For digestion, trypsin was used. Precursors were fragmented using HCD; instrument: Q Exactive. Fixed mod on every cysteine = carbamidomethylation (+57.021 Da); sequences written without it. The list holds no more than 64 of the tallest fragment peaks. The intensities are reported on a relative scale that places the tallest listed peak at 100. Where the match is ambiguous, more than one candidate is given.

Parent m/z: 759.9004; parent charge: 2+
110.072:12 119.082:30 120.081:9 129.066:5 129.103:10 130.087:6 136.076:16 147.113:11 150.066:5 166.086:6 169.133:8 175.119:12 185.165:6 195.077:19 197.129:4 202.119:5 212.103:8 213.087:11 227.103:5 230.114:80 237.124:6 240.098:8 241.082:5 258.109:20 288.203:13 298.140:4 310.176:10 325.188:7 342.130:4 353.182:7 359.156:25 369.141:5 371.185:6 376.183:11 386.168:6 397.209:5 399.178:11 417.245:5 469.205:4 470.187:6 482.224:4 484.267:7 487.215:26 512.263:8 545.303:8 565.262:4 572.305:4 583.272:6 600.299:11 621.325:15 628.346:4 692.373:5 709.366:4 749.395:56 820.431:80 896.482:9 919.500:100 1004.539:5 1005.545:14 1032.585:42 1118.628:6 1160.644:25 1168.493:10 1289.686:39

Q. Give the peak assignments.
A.
y1: 175.119
y2: 288.203
y3: 417.245
y4: 545.303
y5: 692.373
y6: 749.395
y7: 820.431
y8: 919.500
y9: 1032.585
y10: 1160.644
y11: 1289.686
b2: 230.114
b3: 359.156
b4: 487.215
b5: 600.299
b2-H2O: 212.103
b2-NH3: 213.087
b3-NH3: 342.130
b4-H2O: 469.205
b4-NH3: 470.187
b5-NH3: 583.272
a2: 202.119
a5: 572.305
internal AG: 129.066
internal QE-H2O: 240.098
internal QE: 258.109
internal QEQ: 386.168
Imm-F: 120.081

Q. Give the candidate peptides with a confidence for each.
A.
* TQEQIVAGFQELR, probability 99%

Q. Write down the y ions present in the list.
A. y1, y2, y3, y4, y5, y6, y7, y8, y9, y10 and y11.

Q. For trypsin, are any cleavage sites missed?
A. Zero missed sites.